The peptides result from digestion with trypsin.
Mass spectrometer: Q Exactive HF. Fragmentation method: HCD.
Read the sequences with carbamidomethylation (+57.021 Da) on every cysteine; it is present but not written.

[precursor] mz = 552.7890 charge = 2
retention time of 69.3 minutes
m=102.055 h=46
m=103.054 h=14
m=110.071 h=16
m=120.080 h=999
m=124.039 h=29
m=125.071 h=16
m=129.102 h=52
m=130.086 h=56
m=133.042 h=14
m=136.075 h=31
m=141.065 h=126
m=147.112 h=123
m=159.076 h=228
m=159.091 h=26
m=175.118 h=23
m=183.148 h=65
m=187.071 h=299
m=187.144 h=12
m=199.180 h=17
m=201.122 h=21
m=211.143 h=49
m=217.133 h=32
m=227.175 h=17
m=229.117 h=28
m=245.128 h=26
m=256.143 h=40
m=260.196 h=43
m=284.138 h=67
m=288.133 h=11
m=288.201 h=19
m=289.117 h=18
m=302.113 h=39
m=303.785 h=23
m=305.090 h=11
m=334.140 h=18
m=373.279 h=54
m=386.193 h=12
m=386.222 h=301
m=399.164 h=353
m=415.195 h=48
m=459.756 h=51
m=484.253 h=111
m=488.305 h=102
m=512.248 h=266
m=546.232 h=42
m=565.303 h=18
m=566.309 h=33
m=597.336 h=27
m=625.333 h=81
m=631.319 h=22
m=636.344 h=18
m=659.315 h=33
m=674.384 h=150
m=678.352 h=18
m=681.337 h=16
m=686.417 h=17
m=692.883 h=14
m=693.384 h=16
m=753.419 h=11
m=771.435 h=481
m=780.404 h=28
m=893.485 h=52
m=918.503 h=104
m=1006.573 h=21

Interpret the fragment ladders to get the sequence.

The precursor at m/z 552.7890, charge 2+, has a neutral mass of 1103.563 Da.

The y series goes from the C-terminus, and its starting value is water plus a proton (19.018):
y1 147.112: +128.094 = K
y2 260.196: +113.084 = L/I
y3 373.279: +113.083 = L/I
y4 488.305: +115.026 = D
y5 674.384: +186.079 = W
y6 771.435: +97.051 = P
y7 918.503: +147.068 = F
Delta mass, final y ion to intact peptide (MH+): 186.07 = maybe W, or A + D, or E + G; order not shown

In the b series, reading runs from the N-terminus and begins at a proton (1.007):
b ion 187.071: +186.064 = maybe W, or A + D, or E + G; order not shown
b ion 334.140: +147.069 = F

So far the sequence reads [gap 186.064]FPWDLLK, with masses in place of the unread parts. I and L are not distinguished.

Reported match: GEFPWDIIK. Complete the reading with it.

Gap 186.064 -> GE (186.064)
The peptide's calculated mass is 1103.565 Da.

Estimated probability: 0.99
Ions assigned: 102.055 = Imm-E, 120.080 = Imm-F, 129.102 = y1-H2O, 130.086 = y1-NH3, 147.112 = y1, 159.076 = a2, 159.091 = Imm-W, 187.071 = b2, 199.180 = int II-CO, 201.122 = int DI-CO, 217.133 = int FP-CO, 227.175 = int II, 229.117 = int DI, 245.128 = int FP, 256.143 = int PW-CO, 260.196 = y2, 284.138 = int PW, 302.113 = int WD, 334.140 = b3, 373.279 = y3, 386.222 = y6(2+), 399.164 = int PWD, 415.195 = int WDI, 459.756 = y7(2+), 488.305 = y4, 512.248 = int PWDI, 546.232 = int FPWD, 625.333 = int PWDII, 674.384 = y5, 753.419 = y6-H2O, 771.435 = y6, 918.503 = y7